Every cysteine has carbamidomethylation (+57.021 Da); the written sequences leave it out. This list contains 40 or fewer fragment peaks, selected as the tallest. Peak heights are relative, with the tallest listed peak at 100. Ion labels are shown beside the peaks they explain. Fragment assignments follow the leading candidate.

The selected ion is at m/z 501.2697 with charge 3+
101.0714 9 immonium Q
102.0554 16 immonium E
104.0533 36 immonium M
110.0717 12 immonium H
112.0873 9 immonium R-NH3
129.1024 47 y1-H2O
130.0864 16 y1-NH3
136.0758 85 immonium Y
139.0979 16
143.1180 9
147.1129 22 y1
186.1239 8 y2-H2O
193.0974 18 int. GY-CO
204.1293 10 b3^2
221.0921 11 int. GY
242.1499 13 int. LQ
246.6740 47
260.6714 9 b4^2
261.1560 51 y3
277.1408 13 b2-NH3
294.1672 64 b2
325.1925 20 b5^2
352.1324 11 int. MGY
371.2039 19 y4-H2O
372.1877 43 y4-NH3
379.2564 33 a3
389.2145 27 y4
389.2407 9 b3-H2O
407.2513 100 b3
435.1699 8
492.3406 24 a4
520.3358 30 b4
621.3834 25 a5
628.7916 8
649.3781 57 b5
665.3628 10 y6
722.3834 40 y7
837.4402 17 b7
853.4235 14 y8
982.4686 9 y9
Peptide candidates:
1. RHLIEMGYLQGGK, probability 99%
Calculated monoisotopic mass: 1500.7871 Da | Precursor error: +0.1 ppm | Intensity explained: 91% | Bond coverage: 9 of 12 | Protein match: N-acylneuraminate cytidylyltransferase (Cmas, Q99KK2) | Residues: 220-232 | Neutral mass: 1500.787 Da

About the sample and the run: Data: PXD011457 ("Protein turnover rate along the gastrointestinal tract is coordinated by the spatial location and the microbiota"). The material is from Mus musculus. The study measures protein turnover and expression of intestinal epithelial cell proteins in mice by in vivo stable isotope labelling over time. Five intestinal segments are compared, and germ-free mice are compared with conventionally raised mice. Sample conditions: fraction: SAX fraction pH 11. The sample was digested using trypsin. The technique used to fragment the peptides was HCD.